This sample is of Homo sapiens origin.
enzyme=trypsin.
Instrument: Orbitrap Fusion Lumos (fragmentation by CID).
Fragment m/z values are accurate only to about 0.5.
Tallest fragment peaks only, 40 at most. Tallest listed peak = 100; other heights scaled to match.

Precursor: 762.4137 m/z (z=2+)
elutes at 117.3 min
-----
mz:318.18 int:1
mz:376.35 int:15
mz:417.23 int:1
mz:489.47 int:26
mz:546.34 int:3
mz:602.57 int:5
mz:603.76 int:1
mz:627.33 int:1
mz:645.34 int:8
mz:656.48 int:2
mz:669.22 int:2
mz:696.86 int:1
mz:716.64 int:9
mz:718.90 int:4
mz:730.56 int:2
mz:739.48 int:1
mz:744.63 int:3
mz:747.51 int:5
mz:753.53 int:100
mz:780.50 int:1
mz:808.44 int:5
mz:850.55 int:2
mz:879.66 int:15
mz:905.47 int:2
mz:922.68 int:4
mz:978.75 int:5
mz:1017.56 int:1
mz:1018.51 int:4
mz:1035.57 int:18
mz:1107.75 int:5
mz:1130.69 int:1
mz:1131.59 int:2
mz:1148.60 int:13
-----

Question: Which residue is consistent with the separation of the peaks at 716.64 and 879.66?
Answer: Measured gap 163.02 versus residue mass 163.06: a match to tyrosine (Y).

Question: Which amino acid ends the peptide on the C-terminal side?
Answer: Residue: lysine (K).

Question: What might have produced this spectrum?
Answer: {"DSDVEVYNIIK(tmt)": "almost certain, 99%"}

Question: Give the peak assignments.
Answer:
b3	318.18
y1	376.35
b4	417.23
y2	489.47
b5	546.34
y3	602.57
y3 iso1	603.76
b6-H2O	627.33
b6	645.34
y4	716.64
precursor-H2O²⁺	753.53
b7	808.44
y5	879.66
b8-NH3	905.47
b8	922.68
y6	978.75
b9-H2O	1017.56
b9-NH3	1018.51
b9	1035.57
y7	1107.75
b10-NH3	1131.59
b10	1148.60